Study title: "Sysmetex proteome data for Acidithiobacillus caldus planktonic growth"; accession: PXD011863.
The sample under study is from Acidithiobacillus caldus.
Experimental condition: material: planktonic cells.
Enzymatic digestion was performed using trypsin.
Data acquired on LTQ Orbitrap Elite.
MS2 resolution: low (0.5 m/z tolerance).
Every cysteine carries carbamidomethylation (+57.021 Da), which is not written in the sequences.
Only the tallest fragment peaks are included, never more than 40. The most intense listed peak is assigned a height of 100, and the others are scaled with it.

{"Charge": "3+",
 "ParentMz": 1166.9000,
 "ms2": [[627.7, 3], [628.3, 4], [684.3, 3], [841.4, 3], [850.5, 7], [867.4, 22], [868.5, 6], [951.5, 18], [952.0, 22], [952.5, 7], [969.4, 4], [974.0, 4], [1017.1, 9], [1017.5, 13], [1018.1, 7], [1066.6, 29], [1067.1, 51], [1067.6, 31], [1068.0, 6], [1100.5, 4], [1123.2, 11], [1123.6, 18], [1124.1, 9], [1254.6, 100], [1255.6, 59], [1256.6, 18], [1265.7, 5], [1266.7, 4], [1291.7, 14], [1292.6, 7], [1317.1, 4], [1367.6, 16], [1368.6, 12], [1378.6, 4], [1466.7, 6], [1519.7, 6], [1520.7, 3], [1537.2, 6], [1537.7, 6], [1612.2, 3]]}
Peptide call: VSPLGNPAMPMPVPMPTLAMVLPGMEGMATAMMK (uncertain, 60%)
Peak identities:
mz,ion
627.7,y12^2
684.3,y13^2
867.4,b9
868.5,b9 iso1
951.5,b19^2 or y9-18
969.4,y9
1017.1,b20^2
1066.6,b21^2
1067.6,a11
1100.5,y10
1123.2,b22^2
1254.6,y12
1255.6,y12 iso1
1265.7,b25^2
1291.7,b13
1292.6,b13 iso1
1317.1,y25^2
1367.6,y13
1368.6,y13 iso1
1466.7,y14
1519.7,b15
1520.7,b15 iso1